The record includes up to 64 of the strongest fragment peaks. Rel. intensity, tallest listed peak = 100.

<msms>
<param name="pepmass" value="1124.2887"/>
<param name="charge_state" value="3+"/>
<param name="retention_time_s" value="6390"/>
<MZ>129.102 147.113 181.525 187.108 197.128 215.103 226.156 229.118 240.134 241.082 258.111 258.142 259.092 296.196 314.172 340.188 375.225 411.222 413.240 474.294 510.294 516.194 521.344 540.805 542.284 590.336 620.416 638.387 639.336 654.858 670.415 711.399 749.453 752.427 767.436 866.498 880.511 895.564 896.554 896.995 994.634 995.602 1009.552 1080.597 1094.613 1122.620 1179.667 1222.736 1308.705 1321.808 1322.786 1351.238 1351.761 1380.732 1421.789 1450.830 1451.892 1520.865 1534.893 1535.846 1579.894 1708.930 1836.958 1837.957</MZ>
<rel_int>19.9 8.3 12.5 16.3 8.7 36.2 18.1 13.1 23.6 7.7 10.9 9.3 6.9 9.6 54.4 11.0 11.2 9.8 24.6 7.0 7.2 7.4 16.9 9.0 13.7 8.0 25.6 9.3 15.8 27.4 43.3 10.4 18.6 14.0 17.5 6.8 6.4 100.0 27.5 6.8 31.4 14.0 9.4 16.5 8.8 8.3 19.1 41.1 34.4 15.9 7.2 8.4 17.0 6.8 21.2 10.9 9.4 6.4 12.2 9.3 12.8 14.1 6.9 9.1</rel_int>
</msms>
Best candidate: DVVVEKPLEAVEILQEEEVVEVPKPVVVEK
Confidence: very high
Mods: none
Intensity explained: 78%
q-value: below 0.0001
From protein: Alveolin domain containing intermediate filament IMC4 (ALV4, A0A125YPZ0)
Precursor neutral mass: 3369.844 Da
Fragment matches: y1-H2O = 129.102; y1 = 147.113; a2 = 187.108; int. VP = 197.128; b2 = 215.103; int. KP = 226.156; int. VE = 229.118; int. EE-H2O = 241.082; int. QE = 258.111; y2-H2O = 258.142; int. EE = 259.092; int. PVV = 296.196; b3 = 314.172; int. PLE = 340.188; y3 = 375.225; int. PLEA = 411.222; b4 = 413.240; y4 = 474.294; int. PLEAV = 510.294; int. QEEE = 516.194; int. PKPVV = 521.344; b10++ = 540.805; b5 = 542.284; b11++ = 590.336; int. PKPVVV = 620.416; int. PLEAVE = 639.336; b12++ = 654.858; y6 = 670.415; b13++ = 711.399; b7 = 767.436; b8 = 880.511; y8 = 895.564; y9 = 994.634; b9 = 1009.552; b10 = 1080.597; b11 = 1179.667; y11 = 1222.736; b12 = 1308.705; y12 = 1321.808; b24++ = 1351.238; b13 = 1421.789; b14 = 1534.893; y14 = 1579.894; y15 = 1708.930

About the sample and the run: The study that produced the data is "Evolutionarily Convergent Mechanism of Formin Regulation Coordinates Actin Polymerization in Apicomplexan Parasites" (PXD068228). The sample derives from Toxoplasma gondii ME49. The sample: strain: ME49; extract: in-gel tryptic digest. The digest was prepared with trypsin. The instrument used was Orbitrap Eclipse.